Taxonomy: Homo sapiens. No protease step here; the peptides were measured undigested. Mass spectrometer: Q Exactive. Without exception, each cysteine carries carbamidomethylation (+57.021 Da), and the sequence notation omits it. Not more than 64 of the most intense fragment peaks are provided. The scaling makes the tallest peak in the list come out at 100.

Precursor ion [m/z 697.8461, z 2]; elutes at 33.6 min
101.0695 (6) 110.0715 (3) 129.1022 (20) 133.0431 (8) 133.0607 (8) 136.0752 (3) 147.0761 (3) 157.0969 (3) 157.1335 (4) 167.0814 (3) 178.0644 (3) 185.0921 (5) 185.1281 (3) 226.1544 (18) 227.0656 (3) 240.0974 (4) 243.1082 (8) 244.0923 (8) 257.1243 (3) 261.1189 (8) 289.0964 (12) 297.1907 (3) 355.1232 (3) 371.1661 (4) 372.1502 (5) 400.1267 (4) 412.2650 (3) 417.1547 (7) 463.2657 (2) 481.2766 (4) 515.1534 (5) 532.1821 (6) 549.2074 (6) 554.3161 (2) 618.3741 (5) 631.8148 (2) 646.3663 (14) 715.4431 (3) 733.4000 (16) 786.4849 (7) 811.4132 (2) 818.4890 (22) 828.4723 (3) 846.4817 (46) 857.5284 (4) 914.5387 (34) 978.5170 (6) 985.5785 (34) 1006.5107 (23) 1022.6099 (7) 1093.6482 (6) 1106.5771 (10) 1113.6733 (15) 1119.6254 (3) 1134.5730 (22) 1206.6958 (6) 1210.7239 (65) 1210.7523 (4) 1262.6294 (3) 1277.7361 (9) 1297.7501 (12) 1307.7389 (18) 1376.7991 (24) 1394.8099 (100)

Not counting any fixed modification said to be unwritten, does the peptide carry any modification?
None.

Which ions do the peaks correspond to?
y1+ +N	133.0607
y2+ +Q	261.1189
y4+ +CQ	549.2074
b2+ +AL	185.1281
b4+ +AR	412.2650
b6+ +YA	646.3663
b7+ +S	733.4000
b8+ +I	846.4817
b9+ +C	1006.5107
b10+ +Q	1134.5730
b11+ +Q	1262.6294
b11++	631.8148
y2-H2O+	243.1082
y2-NH3+	244.0923
y3-H2O+	371.1661
y3-NH3+	372.1502
y4-NH3+	532.1821
b8-H2O+	828.4723
a2+	157.1335
a6+	618.3741
a8+	818.4890
a9+	978.5170
a10+	1106.5771
internal CQQ	417.1547
imm Q	101.0695
imm C(cam)	133.0431
imm Y	136.0752

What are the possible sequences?
ALARYASICQQN - 99%

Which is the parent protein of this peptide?
Fructose-bisphosphate aldolase B (ALDOB, P05062), residues 170 to 181.

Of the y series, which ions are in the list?
y1, y2 and y4.

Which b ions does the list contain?
b2, b4, b6, b7, b8, b9, b10 and b11.

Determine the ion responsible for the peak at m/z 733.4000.
m/z 733.4000 is due to b7+, that is, the first 7 residues (ALARYAS), charge 1+.